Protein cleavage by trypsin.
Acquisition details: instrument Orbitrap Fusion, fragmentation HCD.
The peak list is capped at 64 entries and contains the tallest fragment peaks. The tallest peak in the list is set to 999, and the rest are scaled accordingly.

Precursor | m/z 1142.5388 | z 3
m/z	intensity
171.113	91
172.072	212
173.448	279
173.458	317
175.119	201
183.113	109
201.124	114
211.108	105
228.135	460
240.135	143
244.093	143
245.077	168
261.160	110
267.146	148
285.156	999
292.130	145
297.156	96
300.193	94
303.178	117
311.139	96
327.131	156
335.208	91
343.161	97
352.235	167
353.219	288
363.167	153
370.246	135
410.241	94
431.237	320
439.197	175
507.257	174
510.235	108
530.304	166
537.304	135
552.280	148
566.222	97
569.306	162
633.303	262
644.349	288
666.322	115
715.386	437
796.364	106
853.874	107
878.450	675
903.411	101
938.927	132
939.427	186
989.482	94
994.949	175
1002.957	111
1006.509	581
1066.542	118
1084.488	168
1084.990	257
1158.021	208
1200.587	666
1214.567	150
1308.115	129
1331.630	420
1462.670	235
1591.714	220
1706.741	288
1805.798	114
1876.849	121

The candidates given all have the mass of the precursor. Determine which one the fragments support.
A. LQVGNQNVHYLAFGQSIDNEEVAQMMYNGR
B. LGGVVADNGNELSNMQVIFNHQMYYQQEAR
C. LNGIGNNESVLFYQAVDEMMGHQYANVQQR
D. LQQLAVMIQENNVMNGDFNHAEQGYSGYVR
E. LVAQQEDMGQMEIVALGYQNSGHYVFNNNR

C, sequence LNGIGNNESVLFYQAVDEMMGHQYANVQQR. b and y ions that find a matching peak: 1 for A, 4 for B, 27 for C, 1 for D and 1 for E.

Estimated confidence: 99%
Labelled peaks:
285.156: b(3)
878.450: y(7)
1200.587: y(10)
1006.509: y(8)
228.135: b(2)
715.386: y(6)
1331.630: y(11)
431.237: y(3)
644.349: y(5)
1706.741: y(14)
1084.990: y(18)²⁺ 13C
1462.670: y(12)
1591.714: y(13)
172.072: NG internal
1158.021: y(19)²⁺
175.119: y(1)
939.427: y(16)²⁺ 13C
439.197: FYQ internal
245.077: DE internal
1084.488: y(18)²⁺
530.304: y(4)
569.306: b(6)
363.167: YQA internal
1214.567: y(20)²⁺
267.146: b(3)-H2O
552.280: b(6)-NH3
292.130: YQ internal
244.093: NE internal
938.927: y(16)²⁺
1876.849: y(16)
303.178: y(2)
666.322: y(11)²⁺
1805.798: y(15)
1002.957: y(17)²⁺
261.160: LF internal
510.235: FYQA internal
853.874: y(14)²⁺
796.364: y(13)²⁺
211.108: b(2)-NH3
903.411: y(15)²⁺
311.139: FY internal
300.193: SVL internal
989.482: y(8)-NH3
171.113: GI internal